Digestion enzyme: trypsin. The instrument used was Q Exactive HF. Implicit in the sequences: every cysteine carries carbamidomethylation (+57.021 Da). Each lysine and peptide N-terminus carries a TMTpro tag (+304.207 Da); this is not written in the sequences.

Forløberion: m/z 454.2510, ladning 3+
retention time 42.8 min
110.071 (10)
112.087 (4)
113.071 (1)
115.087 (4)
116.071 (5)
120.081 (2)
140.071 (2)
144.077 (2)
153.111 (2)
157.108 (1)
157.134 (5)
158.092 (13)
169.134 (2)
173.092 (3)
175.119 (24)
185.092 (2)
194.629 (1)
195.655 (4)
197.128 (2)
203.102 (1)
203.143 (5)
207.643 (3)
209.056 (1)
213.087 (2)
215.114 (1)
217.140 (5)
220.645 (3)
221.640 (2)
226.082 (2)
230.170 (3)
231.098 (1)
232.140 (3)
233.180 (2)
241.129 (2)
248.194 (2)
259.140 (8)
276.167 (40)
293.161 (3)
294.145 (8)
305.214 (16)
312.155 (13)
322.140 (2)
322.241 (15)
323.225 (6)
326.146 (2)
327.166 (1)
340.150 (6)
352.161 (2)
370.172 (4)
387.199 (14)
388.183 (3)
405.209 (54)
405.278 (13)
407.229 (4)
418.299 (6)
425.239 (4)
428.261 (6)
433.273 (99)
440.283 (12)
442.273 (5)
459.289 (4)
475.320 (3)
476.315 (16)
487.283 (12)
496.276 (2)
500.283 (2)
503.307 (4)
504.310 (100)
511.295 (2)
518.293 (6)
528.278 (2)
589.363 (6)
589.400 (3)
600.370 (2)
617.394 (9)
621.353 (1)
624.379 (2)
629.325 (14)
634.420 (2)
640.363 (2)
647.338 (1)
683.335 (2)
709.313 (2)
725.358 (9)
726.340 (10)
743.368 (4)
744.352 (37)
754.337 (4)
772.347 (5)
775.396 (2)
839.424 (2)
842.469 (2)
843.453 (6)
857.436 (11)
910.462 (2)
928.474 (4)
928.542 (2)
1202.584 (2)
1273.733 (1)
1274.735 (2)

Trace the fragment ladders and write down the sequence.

The precursor has m/z 454.2510 and charge 3+, which gives a neutral mass of 1359.731 Da.

We read the y series from the C-terminus, starting from water plus a proton (19.018):
y1 175.119: +156.101 = R
y2 276.167: +101.048 = T
y3 405.209: +129.042 = E
y4 518.293: +113.084 = L/I
y5 647.338: +129.045 = E
y6 744.352: +97.014 = N(-17.03)
y7 857.436: +113.084 = L/I
y8 928.474: +71.038 = A
Mass difference, last y ion to MH+: 432.26 = Q with the terminal +304.21

From the N-terminus, the b series, with one proton (1.007) as its origin:
b1 433.273: +432.266 = Q with the terminal +304.21
b2 504.310: +71.037 = A
b3 617.394: +113.084 = L/I
b? 843.453: +226.059 = residues not identified by this step

The peptide matched here is QALN[-17.0265]EIETR; its mass is calculated as 1359.732 Da. Caveat: nothing in these steps tells L from I.

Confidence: fairly high, 90%
Ion assignments: y1 (175.119) | y2 (276.167) | y3 (405.209) | y4 (518.293) | y5 (647.338) | y6 (744.352) | y7 (857.436) | y8 (928.474) | b1 (433.273) | b2 (504.310) | b3 (617.394) | b5 (843.453) | y1-18 (157.108) | y1-17 (158.092) | y2-17 (259.140) | y3-18 (387.199) | y3-17 (388.183) | y4-18 (500.283) | y5-18 (629.325) | y6-18 (726.340) | y7-18 (839.424) | y8-18 (910.462) | b2-17 (487.283) | b3-17 (600.370) | a1 (405.278) | a2 (476.315) | a3 (589.400) | ET-28 internal (203.102) | ET-18 internal (213.087) | ET internal (231.098) | LN[-17.0265]E-18 internal (322.140) | LN[-17.0265]E internal (340.150) | imm(R-17) (112.087) | intact tag (305.214)